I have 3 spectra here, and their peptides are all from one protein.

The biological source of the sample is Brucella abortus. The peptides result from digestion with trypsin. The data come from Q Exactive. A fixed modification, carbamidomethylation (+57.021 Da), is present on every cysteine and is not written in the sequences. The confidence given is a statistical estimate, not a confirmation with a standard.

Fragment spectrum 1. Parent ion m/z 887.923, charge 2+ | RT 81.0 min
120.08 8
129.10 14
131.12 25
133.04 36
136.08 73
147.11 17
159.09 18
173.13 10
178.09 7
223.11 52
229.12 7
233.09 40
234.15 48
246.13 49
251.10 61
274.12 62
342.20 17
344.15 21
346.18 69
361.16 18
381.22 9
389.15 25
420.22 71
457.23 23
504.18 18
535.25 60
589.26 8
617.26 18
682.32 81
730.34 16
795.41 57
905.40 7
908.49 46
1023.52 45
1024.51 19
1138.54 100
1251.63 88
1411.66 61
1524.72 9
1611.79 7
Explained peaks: 147.11 -> y1 +K, 234.15 -> y2 +S, 420.22 -> y3 +W, 535.25 -> y4 +D, 682.32 -> y5 +F, 795.41 -> y6 +L, 908.49 -> y7 +L, 1023.52 -> y8 +D, 1138.54 -> y9 +D, 1251.63 -> y10 +L, 1411.66 -> y11 +C, 251.10 -> b2 +YS, 129.10 -> y1-H2O, 233.09 -> b2-H2O, 346.18 -> b3-H2O, 223.11 -> a2, 229.12 -> int(LD), 246.13 -> int(LC-CO), 274.12 -> int(LC), 342.20 -> int(DLL), 344.15 -> int(LDD), 361.16 -> int(SLC), 389.15 -> int(CLD), 457.23 -> int(LDDL), 504.18 -> int(CLDD), 120.08 -> Imm-F, 133.04 -> Imm-C(cam), 136.08 -> Imm-Y, 159.09 -> Imm-W
Sequences that fit:
1. YSLCLDDLLFDWSK	very high

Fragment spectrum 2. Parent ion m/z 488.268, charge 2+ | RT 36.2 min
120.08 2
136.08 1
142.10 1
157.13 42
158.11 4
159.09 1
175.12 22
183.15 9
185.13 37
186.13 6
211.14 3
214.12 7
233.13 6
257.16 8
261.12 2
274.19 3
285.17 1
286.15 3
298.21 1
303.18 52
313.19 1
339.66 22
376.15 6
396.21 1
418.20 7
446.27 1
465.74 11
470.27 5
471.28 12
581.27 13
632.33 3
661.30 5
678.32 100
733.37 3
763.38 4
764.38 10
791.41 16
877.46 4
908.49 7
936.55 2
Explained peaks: 175.12 -> y1 +R, 303.18 -> y2 +Q, 418.20 -> y3 +D, 581.27 -> y4 +Y, 678.32 -> y5 +P, 339.66 -> y5++, 791.41 -> y6 +I, 396.21 -> y6++, 185.13 -> b2 +AI, 298.21 -> b3 +I, 285.17 -> y2-H2O, 286.15 -> y2-NH3, 661.30 -> y5-NH3, 157.13 -> a2, 183.15 -> int(IP-CO), 211.14 -> int(IP), 233.13 -> int(PY-CO), 261.12 -> int(PY), 376.15 -> int(PYD), 136.08 -> Imm-Y
Sequences that fit:
1. AIIPYDQR	very high

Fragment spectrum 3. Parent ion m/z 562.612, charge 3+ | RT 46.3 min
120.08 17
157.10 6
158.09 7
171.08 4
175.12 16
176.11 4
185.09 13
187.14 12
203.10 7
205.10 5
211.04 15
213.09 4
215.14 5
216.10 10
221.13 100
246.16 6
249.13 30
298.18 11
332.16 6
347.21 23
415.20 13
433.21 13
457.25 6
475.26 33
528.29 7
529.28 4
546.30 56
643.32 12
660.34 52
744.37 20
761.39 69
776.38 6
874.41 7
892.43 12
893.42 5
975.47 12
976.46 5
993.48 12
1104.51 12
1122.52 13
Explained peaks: 175.12 -> y1 +R, 246.16 -> y2 +A, 347.21 -> y3 +T, 475.26 -> y4 +Q, 546.30 -> y5 +A, 660.34 -> y6 +N, 761.39 -> y7 +T, 892.43 -> y8 +M, 993.48 -> y9 +T, 1122.52 -> y10 +E, 158.09 -> y1-NH3, 457.25 -> y4-H2O, 528.29 -> y5-H2O, 529.28 -> y5-NH3, 643.32 -> y6-NH3, 744.37 -> y7-NH3, 975.47 -> y9-H2O, 976.46 -> y9-NH3, 1104.51 -> y10-H2O, 332.16 -> b3-H2O, 433.21 -> b4-H2O, 776.38 -> b7-H2O, 221.13 -> a2, 185.09 -> int(TT-H2O), 187.14 -> int(TI-CO), 203.10 -> int(TT), 215.14 -> int(TI), 216.10 -> int(TN), 415.20 -> int(TNAQ), 120.08 -> Imm-F
Sequences that fit:
1. TFTTIETMTNAQTAR	very high

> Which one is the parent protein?
Glucose-6-phosphate isomerase (pgi, Q57F73).

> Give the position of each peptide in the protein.
YSLCLDDLLFDWSK (41-54), TFTTIETMTNAQTAR (208-222), AIIPYDQR (332-339).

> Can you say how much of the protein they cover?
Residues covered: 37; residues in the protein: 549; coverage: 7%.